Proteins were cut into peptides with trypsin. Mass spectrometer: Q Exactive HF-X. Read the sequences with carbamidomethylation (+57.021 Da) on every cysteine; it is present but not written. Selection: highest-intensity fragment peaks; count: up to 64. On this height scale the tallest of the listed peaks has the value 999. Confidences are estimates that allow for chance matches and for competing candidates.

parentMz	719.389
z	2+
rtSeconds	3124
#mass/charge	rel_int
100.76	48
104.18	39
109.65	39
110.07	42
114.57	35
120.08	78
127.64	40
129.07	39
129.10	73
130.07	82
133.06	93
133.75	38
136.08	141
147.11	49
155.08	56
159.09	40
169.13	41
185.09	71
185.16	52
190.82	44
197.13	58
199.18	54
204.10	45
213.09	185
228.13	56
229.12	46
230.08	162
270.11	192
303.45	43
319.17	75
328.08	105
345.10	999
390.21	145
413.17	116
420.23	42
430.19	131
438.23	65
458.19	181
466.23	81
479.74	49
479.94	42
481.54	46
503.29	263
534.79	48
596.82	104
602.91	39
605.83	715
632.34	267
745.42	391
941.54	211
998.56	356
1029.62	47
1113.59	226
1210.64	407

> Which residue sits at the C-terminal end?
R (arginine).

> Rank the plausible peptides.
AGVPDGPVLELASGR - near certain, 99%

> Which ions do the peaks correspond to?
y12 2+	605.83
y12	1210.64
y7	745.42
y10	998.56
y6	632.34
y5	503.29
y11	1113.59
y9	941.54
internal-PDG	270.11
internal-PD	213.09
y4	390.21
y12-H2O 2+	596.82
internal-PDGPV	466.23
y3	319.17
internal-PD-CO	185.09
internal-VP	197.13
b3	228.13
internal-GP	155.08
internal-VP-CO	169.13
b2	129.07

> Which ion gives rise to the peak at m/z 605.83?
m/z 605.83 represents y12 2+, namely the last 12 residues (PDGPVLELASGR), charge 2+.

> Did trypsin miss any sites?
It has none.

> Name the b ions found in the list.
b2 and b3.